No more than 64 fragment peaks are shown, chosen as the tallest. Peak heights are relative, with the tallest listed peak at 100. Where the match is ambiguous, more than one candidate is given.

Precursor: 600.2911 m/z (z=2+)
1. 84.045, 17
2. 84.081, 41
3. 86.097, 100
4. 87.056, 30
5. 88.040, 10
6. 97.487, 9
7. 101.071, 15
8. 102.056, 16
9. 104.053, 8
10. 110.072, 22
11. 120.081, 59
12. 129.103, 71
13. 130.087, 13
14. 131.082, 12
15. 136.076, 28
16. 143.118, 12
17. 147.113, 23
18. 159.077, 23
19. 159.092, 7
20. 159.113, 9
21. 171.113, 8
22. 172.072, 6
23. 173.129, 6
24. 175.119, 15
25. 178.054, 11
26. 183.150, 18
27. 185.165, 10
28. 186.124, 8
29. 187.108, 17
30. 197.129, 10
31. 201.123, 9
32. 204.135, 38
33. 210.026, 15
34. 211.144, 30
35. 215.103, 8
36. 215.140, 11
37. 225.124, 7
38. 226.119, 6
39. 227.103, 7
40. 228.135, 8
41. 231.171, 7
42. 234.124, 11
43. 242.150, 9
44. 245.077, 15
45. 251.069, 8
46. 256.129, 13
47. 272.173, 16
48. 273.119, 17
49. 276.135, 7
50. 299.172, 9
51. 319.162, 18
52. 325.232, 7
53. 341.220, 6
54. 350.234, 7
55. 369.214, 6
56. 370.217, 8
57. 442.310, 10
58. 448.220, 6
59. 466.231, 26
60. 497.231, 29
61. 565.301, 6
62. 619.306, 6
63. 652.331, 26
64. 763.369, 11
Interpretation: TGNFQSVFDGK
Confidence: 0.99
Modifications: none
Formula: C53H78N14O18
Measured neutral mass: 1198.568 Da
Assignments:
147.113: y1
204.135: y2
319.162: y3
466.231: y4
565.301: y5
652.331: y6
159.077: b2
273.119: b3
129.103: y1-H2O
130.087: y1-NH3
186.124: y2-H2O
187.108: y2-NH3
448.220: y4-H2O
763.369: y7-NH3
131.082: a2
84.045: immonium Q-NH3
84.081: immonium K-NH3
87.056: immonium N
88.040: immonium D
101.071: immonium Q
120.081: immonium F

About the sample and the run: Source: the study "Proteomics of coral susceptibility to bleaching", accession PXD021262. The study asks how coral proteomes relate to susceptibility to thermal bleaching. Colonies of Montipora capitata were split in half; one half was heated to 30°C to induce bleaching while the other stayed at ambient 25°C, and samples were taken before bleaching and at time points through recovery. Conditions of this sample: organism: Montipora capitata; material: coral tissue and skeletal matrix. The proteins were cleaved with trypsin. The mass spectrometer used was Q Exactive, with HCD as the fragmentation method.